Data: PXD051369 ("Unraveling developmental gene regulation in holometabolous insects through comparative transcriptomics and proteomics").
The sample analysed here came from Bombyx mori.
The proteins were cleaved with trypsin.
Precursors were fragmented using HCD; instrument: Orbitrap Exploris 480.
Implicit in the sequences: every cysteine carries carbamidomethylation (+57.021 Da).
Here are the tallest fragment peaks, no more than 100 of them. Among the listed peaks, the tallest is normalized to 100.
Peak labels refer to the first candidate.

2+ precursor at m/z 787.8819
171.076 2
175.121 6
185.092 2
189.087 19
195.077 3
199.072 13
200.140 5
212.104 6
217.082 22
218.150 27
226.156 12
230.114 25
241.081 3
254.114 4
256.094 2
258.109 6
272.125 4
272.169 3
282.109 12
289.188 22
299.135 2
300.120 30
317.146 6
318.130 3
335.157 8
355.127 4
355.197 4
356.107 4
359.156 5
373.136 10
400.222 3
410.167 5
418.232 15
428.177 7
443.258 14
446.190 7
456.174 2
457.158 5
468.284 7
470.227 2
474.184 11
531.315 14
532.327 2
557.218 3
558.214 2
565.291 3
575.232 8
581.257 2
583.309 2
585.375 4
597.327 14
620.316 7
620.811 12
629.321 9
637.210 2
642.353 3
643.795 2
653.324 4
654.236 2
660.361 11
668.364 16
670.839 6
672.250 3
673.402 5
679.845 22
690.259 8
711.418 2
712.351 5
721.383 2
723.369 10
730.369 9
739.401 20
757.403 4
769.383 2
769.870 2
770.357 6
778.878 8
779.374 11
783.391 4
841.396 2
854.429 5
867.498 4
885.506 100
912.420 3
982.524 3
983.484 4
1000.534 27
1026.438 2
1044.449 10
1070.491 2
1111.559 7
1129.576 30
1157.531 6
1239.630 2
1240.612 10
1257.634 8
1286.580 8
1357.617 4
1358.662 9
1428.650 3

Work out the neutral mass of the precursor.
1573.749 Da, which is the difference m/z − 1.00728 multiplied by 2.

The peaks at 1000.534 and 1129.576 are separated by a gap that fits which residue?
It works out to 129.042, which fits glutamate (E) (residue mass 129.043).

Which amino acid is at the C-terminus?
The residue is lysine (K).

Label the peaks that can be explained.
218.150 y2; 289.188 y3; 418.232 y4; 531.315 y5; 660.361 y6; 885.506 y8; 443.258 y8^2; 1000.534 y9; 1129.576 y10; 565.291 y10^2; 1257.634 y11; 629.321 y11^2; 679.845 y12^2; 730.369 y13^2; 217.082 b2; 318.130 b3; 446.190 b4; 575.232 b5; 690.259 b6; 1044.449 b9; 1157.531 b10; 1286.580 b11; 643.795 b11^2; 1357.617 b12; 1428.650 b13; 200.140 y2-18; 400.222 y4-18; 642.353 y6-18; 867.498 y8-18; 982.524 y9-18; 1111.559 y10-18; 1239.630 y11-18; 1240.612 y11-17; 620.316 y11-18^2; 620.811 y11-17^2; 670.839 y12-18^2; 199.072 b2-18; 300.120 b3-18; 428.177 b4-18; 557.218 b5-18; 672.250 b6-18; 1026.438 b9-18; 189.087 a2; 778.878 precursor-18^2; 779.374 precursor-17^2; 212.104 internal TQ-18; 226.156 internal PK; 230.114 internal TQ; 254.114 internal EAA-18; 258.109 internal QE; 272.125 internal EAA; 355.127 internal QED-18; 355.197 internal PKE; 359.156 internal TQE; 373.136 internal QED; 468.284 internal PKEI; 470.227 internal EDPK; 474.184 internal TQED; 597.327 internal PKEIE; 668.364 internal PKEIEA

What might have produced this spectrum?
1) DTTQEDPKEIEAAK, 99%

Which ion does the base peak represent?
Ion y8 is the peak at m/z 885.506: the last 8 residues (PKEIEAAK), charge 1+.

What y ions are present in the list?
y2, y3, y4, y5, y6, y8, y9, y10, y11, y12 and y13.